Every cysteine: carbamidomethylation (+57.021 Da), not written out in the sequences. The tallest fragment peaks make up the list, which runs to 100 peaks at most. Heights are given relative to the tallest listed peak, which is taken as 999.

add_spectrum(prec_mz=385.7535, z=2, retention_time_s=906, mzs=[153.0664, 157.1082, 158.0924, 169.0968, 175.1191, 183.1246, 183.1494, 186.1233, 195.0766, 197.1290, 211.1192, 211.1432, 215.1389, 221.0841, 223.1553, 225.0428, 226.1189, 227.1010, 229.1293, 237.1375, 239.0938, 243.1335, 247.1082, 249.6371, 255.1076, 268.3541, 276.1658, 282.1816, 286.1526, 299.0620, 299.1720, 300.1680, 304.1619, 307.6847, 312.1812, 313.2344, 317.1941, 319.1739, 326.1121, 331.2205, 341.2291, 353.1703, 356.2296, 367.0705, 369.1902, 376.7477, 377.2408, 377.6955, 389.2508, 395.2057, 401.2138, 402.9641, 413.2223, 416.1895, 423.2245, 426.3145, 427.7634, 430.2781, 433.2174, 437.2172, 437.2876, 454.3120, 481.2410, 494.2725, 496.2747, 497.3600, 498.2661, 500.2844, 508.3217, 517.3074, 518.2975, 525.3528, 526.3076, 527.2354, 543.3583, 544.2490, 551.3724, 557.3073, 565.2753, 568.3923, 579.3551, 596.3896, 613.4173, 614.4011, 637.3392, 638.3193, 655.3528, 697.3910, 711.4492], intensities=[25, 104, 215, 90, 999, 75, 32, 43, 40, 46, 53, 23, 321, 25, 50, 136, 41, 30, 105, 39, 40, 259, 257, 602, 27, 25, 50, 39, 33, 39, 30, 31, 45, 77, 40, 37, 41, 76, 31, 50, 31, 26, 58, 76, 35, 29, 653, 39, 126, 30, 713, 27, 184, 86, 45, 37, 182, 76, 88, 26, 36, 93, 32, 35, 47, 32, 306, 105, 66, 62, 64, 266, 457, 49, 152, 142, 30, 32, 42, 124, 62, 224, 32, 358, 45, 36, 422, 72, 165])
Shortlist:
- RAILAAR (prob. 99%)
Molecular formula: C33H63N13O8 | Calculated monoisotopic mass: 769.4923 Da | Precursor mass error: +0.2 ppm | Explained intensity: 36% | Cleavages seen: 6 of 6 | Organism: Aquifex aeolicus | Precursor neutral mass: 769.492 Da | Order not shown by the fragments: none
Marked peaks: 175.1191 y(1) | 317.1941 y(3) | 430.2781 y(4) | 543.3583 y(5) | 614.4011 y(6) | 341.2291 b(3) | 454.3120 b(4) | 525.3528 b(5) | 596.3896 b(6) | 157.1082 y(1)-H2O | 158.0924 y(1)-NH3 | 229.1293 y(2)-NH3 | 300.1680 y(3)-NH3 | 211.1192 b(2)-NH3 | 437.2876 b(4)-NH3 | 508.3217 b(5)-NH3 | 579.3551 b(6)-NH3 | 313.2344 a(3) | 497.3600 a(5) | 568.3923 a(6) | 376.7477 p-H2O^2 | 377.2408 p-NH3^2
Likely also present: GRSDQPQLTR/3 at m/z 386.54, with 276.1658 y(2) | 389.2508 y(3) | 416.1895 b(4) | 517.3074 y(4) | 544.2490 b(5)

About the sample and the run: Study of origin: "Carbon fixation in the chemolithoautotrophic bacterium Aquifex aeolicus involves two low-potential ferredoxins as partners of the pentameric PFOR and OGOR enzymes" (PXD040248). The sample originates from Aquifex aeolicus. Shotgun proteomic profiling of the chemolithoautotrophic hyperthermophile Aquifex aeolicus grown on hydrogen, thiosulfate and CO2, to check which carbon fixation enzymes (reverse TCA cycle, putative Wood-Ljungdahl-like pathway) are produced. These two runs are duplicate total-protein extracts prepared with the S-Trap method; there is no experimental contrast. Conditions of this sample: strain: VF5; material: cells; medium: SME mineral medium with H2/CO2 and thiosulfate; time: late exponential phase; extract: soluble fraction. Digest: trypsin. MS instrument: Q Exactive | fragmentation: HCD.